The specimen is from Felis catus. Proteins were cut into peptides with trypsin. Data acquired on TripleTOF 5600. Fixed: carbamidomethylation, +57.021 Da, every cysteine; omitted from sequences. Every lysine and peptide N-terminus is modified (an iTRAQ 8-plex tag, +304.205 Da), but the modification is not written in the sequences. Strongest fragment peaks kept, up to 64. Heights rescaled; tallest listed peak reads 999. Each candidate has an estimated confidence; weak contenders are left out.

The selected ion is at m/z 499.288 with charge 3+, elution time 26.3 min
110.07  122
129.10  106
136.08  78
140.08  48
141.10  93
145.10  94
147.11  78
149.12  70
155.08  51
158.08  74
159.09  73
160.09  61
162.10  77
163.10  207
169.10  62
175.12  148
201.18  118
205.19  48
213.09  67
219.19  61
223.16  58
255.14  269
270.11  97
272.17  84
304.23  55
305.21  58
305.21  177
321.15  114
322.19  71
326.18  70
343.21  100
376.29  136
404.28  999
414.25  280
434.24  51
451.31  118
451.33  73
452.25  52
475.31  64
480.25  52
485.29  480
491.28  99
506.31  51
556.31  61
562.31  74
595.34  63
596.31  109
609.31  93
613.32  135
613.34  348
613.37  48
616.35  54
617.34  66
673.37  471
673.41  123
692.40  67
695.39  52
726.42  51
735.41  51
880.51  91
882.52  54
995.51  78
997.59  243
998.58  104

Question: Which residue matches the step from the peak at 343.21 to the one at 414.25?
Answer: That is a gap of 71.04, so it matches alanine (A) (residue mass 71.04).

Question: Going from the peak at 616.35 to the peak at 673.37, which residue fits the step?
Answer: The spacing comes out at 57.02. That corresponds to glycine (G), residue mass 57.02.

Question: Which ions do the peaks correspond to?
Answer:
y1: 175.12
y2: 272.17
y3: 343.21
y4: 414.25
y5: 485.29
y6: 613.34
y7: 726.42
y9: 880.51
b1: 404.28
b3: 616.35
b4: 673.37
y2-NH3: 255.14
y3-NH3: 326.18
y6-NH3: 596.31
a1: 376.29
internal GP: 155.08
internal AP: 169.10
intact tag: 305.21

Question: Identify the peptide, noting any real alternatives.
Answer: VPDGPLQAAAPR
ID confidence: confident, 99%